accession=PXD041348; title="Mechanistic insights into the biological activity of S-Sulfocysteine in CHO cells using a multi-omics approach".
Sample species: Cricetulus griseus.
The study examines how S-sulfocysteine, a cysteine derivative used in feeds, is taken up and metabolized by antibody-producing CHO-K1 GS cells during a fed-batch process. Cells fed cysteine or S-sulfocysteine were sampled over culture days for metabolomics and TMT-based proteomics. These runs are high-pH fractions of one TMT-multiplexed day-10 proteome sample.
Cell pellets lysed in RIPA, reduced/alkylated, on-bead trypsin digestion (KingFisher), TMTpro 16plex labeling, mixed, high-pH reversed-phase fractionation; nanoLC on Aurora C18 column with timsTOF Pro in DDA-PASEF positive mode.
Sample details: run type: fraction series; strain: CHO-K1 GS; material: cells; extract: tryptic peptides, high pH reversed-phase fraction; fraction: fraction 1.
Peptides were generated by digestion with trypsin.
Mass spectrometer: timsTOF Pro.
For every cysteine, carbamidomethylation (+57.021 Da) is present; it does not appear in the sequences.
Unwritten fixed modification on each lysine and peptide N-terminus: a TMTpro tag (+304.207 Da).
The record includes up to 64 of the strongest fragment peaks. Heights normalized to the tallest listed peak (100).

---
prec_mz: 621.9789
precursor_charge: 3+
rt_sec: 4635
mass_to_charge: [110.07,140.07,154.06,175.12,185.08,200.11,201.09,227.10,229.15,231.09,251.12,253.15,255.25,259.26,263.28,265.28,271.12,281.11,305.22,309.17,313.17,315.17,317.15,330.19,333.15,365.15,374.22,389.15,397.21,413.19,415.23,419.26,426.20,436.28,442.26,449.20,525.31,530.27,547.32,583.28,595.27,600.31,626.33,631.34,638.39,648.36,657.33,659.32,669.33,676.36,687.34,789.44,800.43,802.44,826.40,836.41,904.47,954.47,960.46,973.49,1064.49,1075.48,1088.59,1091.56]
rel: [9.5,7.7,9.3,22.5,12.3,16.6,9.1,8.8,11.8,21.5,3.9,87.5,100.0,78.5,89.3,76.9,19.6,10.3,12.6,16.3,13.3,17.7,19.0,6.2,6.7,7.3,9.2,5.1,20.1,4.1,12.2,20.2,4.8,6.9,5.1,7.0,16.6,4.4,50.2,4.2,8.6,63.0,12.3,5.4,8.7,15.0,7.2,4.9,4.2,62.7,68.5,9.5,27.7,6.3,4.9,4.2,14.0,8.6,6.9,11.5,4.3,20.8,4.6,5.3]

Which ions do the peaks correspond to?
y1 +R = 175.12; y3 +AQ = 374.22; y5 +PE = 600.31; y6 +S = 687.34; y7 +L = 800.43; y8 +C = 960.46; y9 +D = 1075.48; b1 +N = 419.26; b2 +Q = 547.32; b3 +E = 676.36; b4 +I = 789.44; b5 +D = 904.47; b6 +C = 1064.49; y5-NH3 = 583.28; y6-H2O = 669.33; b3-NH3 = 659.32; a3 = 648.36; internal IDC = 389.15; internal PEAQ = 426.20

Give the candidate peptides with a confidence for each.
NQEIDCLSPEAQR - confident, 99%

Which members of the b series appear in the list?
b1, b2, b3, b4, b5 and b6.

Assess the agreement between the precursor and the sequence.
That is an error of +1.7 ppm, since the calculated m/z is 621.9778.